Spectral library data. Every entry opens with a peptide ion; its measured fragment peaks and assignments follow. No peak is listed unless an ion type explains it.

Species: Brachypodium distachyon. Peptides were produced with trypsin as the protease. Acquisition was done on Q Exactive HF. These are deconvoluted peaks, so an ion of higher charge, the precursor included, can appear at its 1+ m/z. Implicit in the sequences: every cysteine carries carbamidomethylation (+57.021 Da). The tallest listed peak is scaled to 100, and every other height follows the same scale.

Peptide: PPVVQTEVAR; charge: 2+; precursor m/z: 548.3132
[998.562,100] = y9;
[175.119,67] = y1;
[802.442,64] = y7;
[703.375,33] = y6;
[901.513,31] = y8;
[575.315,20] = y5;
[345.225,16] = y3;
[294.182,13] = b3
Match probability: 99%